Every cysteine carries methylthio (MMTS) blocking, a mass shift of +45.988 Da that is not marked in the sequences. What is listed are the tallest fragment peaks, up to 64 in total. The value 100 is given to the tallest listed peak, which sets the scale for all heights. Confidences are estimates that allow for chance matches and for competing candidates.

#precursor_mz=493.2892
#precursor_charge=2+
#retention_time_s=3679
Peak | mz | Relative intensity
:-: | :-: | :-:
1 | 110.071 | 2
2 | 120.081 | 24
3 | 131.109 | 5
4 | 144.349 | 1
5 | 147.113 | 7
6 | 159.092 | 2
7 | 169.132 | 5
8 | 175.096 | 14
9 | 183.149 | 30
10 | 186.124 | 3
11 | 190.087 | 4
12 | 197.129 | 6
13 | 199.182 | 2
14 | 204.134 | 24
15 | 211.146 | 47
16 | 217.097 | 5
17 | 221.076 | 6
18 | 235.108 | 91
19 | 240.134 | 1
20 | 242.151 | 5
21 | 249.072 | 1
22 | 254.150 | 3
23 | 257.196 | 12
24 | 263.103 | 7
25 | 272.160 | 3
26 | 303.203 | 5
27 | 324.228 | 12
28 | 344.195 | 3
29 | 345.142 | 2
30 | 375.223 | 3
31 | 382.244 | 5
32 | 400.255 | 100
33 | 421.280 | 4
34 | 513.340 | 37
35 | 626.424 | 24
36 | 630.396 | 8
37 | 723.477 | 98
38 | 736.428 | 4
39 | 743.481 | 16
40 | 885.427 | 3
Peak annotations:
ion	m/z
imm(F)	120.08
y1	147.11
int. PV-CO	169.13
int. PL-CO	183.15
y2-H2O	186.12
int. PV	197.13
y2	204.13
int. PL	211.15
a2	235.11
int. PVG	254.15
b2	263.10
y3	303.20
int. PLI	324.23
y4-H2O	382.24
y4	400.26
int. PLIP	421.28
y5	513.34
y6	626.42
y7	723.48
Shortlist: {"DFPLIPVGK": "high"}
Elemental formula: C48H76N10O12
Monoisotopic mass: 984.5644 Da
Backbone bonds with an ion: 7 of 8
Measured neutral mass: 984.564 Da

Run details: The analysed material came from Acipenser baerii. For digestion, trypsin was used. MS used: Orbitrap Exploris 480.